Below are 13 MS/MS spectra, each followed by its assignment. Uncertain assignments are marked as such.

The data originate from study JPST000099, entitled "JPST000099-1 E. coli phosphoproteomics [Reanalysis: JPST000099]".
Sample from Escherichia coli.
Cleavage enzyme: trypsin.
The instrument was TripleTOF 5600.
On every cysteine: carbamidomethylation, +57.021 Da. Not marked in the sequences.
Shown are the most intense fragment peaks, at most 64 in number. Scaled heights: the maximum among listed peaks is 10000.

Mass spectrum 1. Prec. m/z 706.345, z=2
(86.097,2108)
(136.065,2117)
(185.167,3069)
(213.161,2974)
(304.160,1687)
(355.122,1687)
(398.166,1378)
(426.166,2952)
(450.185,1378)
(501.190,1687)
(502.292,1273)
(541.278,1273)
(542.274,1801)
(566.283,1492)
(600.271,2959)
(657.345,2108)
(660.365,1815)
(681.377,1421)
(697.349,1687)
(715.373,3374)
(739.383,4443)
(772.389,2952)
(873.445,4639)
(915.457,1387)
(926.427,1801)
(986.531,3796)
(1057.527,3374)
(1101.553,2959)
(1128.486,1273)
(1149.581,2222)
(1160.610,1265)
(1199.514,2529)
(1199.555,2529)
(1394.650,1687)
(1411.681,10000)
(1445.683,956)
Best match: LVADSITS(+79.97)QLER, possible, 60%; or LVADSIT(+79.97)SQLER, unlikely, 25%
Precursor neutral mass: 1410.675 Da
Assigned peaks (top candidate):
  304.160 y(2)
  926.427 y(7)
  1128.486 y(9)
  1199.514 y(10)
  600.271 y(10)^2
  213.161 b(2)
  715.373 y(6)-H3PO4
  398.166 y(6)-H2O^2
  1101.553 y(10)-H3PO4
  185.167 a(2)
  657.345 prec-H3PO4^2
  697.349 prec-H2O^2
  1411.681 prec
  86.097 immonium L/I

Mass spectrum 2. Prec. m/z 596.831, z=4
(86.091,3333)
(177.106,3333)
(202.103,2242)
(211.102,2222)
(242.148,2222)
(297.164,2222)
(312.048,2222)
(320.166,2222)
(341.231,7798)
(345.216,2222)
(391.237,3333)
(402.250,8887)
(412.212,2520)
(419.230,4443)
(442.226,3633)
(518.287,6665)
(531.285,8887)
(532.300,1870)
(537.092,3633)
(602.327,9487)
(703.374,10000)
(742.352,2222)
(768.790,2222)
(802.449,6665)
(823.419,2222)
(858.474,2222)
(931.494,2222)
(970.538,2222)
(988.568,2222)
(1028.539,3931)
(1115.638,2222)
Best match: ATFVVDPQGIIQAIEVTAEGIGR, probable, 90%
Molecular formula: C106H174N28O34 | Precursor neutral mass: 2383.295 Da
Assigned peaks:
  402.250 y(4)
  531.285 y(5)
  602.327 y(6)
  703.374 y(7)
  802.449 y(8)
  931.494 y(9)
  320.166 b(3)
  419.230 b(4)
  518.287 b(5)
  1028.539 b(10)
  391.237 a(4)

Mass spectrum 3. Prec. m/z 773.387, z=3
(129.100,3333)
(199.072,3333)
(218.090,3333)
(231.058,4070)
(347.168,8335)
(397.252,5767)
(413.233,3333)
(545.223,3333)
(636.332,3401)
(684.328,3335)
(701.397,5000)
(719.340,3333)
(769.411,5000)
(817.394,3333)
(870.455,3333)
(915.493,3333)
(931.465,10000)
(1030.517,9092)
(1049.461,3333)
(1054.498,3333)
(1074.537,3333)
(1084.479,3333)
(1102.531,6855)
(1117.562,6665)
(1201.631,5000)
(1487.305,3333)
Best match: IAVIENEFGEVSVDDQLIGDR, probable, 90%
Molecular formula: C100H160N26O37 | Precursor neutral mass: 2317.139 Da
Assigned peaks:
  347.168 y(3)
  701.397 y(6)
  931.465 y(8)
  1030.517 y(9)
  1117.562 y(10)
  769.411 b(7)
  1102.531 b(10)
  1201.631 b(11)

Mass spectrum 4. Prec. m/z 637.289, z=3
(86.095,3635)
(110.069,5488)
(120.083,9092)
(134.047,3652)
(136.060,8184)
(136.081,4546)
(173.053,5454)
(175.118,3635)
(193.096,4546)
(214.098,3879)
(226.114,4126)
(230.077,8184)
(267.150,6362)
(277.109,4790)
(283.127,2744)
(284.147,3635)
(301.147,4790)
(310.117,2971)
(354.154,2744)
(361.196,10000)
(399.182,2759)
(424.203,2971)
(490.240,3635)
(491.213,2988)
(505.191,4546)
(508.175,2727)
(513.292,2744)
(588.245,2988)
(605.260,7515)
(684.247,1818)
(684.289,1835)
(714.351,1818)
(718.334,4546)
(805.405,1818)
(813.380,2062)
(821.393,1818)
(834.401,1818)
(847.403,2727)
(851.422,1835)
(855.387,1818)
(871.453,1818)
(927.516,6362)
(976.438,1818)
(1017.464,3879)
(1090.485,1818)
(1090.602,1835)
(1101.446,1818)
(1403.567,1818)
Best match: DGGVIASGYNEELDEWR, confident, 99%
Molecular formula: C82H120N22O31 | Precursor neutral mass: 1908.845 Da
Assigned peaks:
  175.118 y(1)
  361.196 y(2)
  490.240 y(3)
  605.260 y(4)
  847.403 y(6)
  424.203 y(6)^2
  976.438 y(7)
  1090.485 y(8)
  173.053 b(2)
  230.077 b(3)
  588.245 y(4)-NH3
  86.095 immonium L/I

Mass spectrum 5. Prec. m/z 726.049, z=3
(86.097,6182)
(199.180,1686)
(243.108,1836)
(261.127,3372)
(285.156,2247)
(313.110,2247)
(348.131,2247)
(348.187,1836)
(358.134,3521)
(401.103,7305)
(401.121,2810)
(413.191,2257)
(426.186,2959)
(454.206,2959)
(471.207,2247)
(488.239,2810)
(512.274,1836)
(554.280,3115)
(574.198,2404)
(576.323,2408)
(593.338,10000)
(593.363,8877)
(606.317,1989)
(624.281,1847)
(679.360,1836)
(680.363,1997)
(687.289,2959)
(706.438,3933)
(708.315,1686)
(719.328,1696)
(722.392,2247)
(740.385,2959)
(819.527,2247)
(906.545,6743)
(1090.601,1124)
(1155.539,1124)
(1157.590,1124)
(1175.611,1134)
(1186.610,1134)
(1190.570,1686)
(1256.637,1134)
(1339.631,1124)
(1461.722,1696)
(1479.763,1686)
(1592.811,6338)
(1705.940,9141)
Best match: DAGNIIIDDDDISLLPLHAR, probable, 90%
Molecular formula: C94H154N26O33 | Precursor neutral mass: 2175.125 Da
Assigned peaks:
  593.363 y(5)
  706.438 y(6)
  819.527 y(7)
  906.545 y(8)
  1479.763 y(13)
  740.385 y(13)^2
  1592.811 y(14)
  1705.940 y(15)
  358.134 b(4)
  576.323 y(5)-NH3
  1461.722 y(13)-H2O
  454.206 b(5)-NH3
  680.363 b(7)-NH3
  1339.631 b(13)-H2O
  285.156 int GNI
  86.097 immonium L/I

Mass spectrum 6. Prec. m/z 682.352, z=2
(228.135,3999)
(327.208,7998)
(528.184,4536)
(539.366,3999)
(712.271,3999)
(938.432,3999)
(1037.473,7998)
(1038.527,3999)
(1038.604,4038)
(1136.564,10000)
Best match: NIVVILPSS(+79.97)GER, likely, 65%; or NIVVILPS(+79.97)SGER, unlikely, 35%
Precursor neutral mass: 1362.689 Da
Assigned peaks (top candidate):
  528.184 y(4)
  712.271 y(6)
  938.432 y(8)
  1136.564 y(10)
  228.135 b(2)
  327.208 b(3)
  539.366 b(5)
  1038.604 y(10)-H3PO4

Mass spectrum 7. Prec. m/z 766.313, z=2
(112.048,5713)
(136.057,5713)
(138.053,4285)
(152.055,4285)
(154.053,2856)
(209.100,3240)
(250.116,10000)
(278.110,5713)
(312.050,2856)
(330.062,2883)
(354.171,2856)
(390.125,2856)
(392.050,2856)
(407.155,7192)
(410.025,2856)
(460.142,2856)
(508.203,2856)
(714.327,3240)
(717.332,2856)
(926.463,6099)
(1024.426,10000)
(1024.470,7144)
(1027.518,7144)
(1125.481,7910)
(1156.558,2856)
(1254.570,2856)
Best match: NYETPDAVEAS(+79.97)QK, probable, 90%
Molecular formula: C61H95N16O28P | Precursor neutral mass: 1530.611 Da
Assigned peaks:
  1024.426 y(9)
  1125.481 y(10)
  278.110 b(2)
  407.155 b(3)
  508.203 b(4)
  926.463 y(9)-H3PO4
  390.125 b(3)-NH3
  250.116 a(2)
  717.332 prec-H3PO4^2

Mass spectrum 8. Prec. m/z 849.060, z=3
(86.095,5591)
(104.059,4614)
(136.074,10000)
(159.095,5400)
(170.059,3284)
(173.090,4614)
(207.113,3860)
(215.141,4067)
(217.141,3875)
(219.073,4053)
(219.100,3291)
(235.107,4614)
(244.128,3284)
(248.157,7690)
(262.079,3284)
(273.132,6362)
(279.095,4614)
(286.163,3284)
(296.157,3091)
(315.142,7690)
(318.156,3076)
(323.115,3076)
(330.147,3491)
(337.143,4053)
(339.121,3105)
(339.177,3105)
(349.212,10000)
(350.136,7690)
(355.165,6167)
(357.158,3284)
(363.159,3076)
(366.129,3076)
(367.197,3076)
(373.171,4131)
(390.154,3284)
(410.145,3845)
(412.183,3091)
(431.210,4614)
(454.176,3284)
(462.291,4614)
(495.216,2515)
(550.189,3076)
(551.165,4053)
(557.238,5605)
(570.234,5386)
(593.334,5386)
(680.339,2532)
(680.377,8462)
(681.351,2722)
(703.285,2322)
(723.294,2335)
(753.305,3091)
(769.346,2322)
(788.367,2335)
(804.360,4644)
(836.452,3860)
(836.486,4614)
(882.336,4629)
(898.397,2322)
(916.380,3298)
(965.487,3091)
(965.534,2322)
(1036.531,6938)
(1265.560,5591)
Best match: NSQTGNWQAYDMIAEGVSMITTK, probable, 90%
Molecular formula: C108H169N29O38S2 | Precursor neutral mass: 2544.158 Da
Assigned peaks:
  248.157 y(2)
  349.212 y(3)
  462.291 y(4)
  593.334 y(5)
  680.377 y(6)
  836.452 y(8)
  965.487 y(9)
  1036.531 y(10)
  330.147 b(3)
  916.380 b(8)
  898.397 b(8)-H2O
  244.128 int GVS
  350.136 int AYD
  373.171 int EGVS
  86.095 immonium L/I
  136.074 immonium Y
  159.095 immonium W

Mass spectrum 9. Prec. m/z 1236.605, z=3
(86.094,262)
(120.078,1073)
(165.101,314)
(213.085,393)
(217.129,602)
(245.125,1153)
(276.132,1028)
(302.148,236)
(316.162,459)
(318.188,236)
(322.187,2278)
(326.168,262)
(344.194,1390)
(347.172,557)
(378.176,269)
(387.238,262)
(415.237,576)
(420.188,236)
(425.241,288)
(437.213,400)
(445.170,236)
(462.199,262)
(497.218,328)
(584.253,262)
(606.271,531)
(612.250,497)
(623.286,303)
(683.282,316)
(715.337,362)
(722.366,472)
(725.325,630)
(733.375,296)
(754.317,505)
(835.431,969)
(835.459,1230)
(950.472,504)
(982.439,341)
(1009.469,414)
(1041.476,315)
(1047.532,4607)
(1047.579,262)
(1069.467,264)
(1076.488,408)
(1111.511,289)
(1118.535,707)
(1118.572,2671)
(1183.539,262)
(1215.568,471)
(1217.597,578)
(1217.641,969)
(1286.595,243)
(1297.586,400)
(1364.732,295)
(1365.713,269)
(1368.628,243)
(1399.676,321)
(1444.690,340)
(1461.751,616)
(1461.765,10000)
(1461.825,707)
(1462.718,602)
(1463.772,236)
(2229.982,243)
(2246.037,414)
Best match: FQADTGIDIDMHIDAASGGFLAPFVAPDIVWDFR, probable, 90%
Molecular formula: C171H247N41O50S | Precursor neutral mass: 3706.793 Da
Assigned peaks:
  322.187 y(2)
  437.213 y(3)
  623.286 y(4)
  722.366 y(5)
  835.459 y(6)
  950.472 y(7)
  1047.532 y(8)
  1118.572 y(9)
  1217.641 y(10)
  1461.751 y(12)
  276.132 b(2)
  347.172 b(3)
  462.199 b(4)
  1076.488 b(10)
  420.188 y(3)-NH3
  606.271 y(4)-NH3
  445.170 b(4)-NH3
  715.337 b(7)-H2O
  2229.982 b(22)-NH3
  1286.595 b(25)-H2O^2
  213.085 int PD
  326.168 int PDI
  344.194 int PFV
  415.237 int APFV
  425.241 int PDIV
  497.218 int IDMH
  86.094 immonium L/I
  120.078 immonium F

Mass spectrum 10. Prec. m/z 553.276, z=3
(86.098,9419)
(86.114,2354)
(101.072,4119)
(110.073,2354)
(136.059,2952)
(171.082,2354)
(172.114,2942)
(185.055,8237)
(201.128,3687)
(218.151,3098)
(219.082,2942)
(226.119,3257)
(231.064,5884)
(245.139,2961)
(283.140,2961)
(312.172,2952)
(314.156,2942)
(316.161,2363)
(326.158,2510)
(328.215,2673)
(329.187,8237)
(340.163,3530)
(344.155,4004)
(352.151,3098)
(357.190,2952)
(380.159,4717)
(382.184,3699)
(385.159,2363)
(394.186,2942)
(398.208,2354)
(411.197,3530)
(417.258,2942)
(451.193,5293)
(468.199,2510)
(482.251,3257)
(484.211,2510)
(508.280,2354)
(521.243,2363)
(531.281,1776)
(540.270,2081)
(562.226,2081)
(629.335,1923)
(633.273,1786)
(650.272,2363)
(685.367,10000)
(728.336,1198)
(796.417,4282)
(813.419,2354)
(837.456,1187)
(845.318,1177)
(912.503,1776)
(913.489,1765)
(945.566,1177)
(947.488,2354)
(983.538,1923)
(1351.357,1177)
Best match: DDLSMIAVQGPNAQAK, confident, 99%
Molecular formula: C69H116N20O25S | Precursor neutral mass: 1656.806 Da
Assigned peaks:
  218.151 y(2)
  531.281 y(5)
  685.367 y(7)
  813.419 y(8)
  912.503 y(9)
  983.538 y(10)
  231.064 b(2)
  562.226 b(5)
  201.128 y(2)-NH3
  329.187 y(3)-NH3
  796.417 y(8)-NH3
  728.336 b(7)-H2O
  283.140 int QGP
  340.163 int GPNA
  86.098 immonium L/I
  101.072 immonium Q

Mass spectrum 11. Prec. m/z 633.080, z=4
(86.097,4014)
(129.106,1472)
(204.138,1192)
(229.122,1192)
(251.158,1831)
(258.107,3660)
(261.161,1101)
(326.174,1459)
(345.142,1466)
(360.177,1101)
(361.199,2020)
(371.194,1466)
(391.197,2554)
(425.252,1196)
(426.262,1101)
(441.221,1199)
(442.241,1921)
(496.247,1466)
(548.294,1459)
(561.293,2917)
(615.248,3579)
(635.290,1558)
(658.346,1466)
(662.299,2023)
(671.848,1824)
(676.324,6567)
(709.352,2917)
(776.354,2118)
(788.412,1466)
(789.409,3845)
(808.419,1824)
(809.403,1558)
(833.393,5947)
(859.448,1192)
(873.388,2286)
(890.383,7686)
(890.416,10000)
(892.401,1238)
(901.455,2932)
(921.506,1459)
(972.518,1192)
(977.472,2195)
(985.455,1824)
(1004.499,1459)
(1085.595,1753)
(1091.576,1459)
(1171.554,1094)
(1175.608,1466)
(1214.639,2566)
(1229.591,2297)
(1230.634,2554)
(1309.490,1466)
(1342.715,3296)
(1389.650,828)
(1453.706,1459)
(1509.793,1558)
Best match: GAELANSFKPDVIIALGGGSPMDAAK, probable, 90%
Molecular formula: C111H181N29O36S | Precursor neutral mass: 2528.291 Da
Assigned peaks:
  360.177 y(7)^2
  776.354 y(8)
  833.393 y(9)
  890.416 y(10)
  258.107 b(3)
  371.194 b(4)
  442.241 b(5)
  1342.715 b(13)
  671.848 b(13)^2
  873.388 y(10)-NH3
  901.455 b(9)-NH3
  1509.793 b(15)-NH3
  86.097 immonium L/I

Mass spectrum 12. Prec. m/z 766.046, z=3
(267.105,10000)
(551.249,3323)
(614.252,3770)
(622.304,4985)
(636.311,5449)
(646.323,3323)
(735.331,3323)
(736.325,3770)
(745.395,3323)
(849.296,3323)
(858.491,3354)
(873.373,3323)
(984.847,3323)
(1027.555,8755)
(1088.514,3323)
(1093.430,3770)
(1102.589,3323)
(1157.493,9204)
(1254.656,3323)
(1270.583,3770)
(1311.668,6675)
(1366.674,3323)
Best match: HEGPEGAGHLGDLPALVVNNDGK, probable, 90%
Molecular formula: C98H154N30O34 | Precursor neutral mass: 2295.116 Da
Assigned peaks:
  646.323 y(6)
  745.395 y(7)
  1254.656 y(12)
  1311.668 y(13)
  267.105 b(2)
  1157.493 b(12)
  1270.583 b(13)

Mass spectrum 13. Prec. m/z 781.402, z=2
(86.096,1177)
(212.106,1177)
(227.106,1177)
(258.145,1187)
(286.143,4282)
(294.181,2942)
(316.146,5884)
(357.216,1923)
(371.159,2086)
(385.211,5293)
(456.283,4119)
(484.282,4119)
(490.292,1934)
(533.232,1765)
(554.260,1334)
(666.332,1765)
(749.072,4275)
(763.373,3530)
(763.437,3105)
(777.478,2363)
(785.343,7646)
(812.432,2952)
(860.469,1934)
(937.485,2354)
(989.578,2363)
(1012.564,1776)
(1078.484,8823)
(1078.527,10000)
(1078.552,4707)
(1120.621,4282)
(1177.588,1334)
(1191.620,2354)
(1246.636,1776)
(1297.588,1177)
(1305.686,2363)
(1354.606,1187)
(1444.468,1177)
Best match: EGVVVPPVPDQEPEA, probable, 90%
Molecular formula: C69H108N16O25 | Precursor neutral mass: 1560.789 Da
Assigned peaks:
  316.146 y(3)
  785.343 y(7)
  1078.484 y(10)
  1177.588 y(11)
  286.143 b(3)
  385.211 b(4)
  484.282 b(5)
  1246.636 b(12)
  258.145 a(3)
  357.216 a(4)
  456.283 a(5)
  294.181 int VPP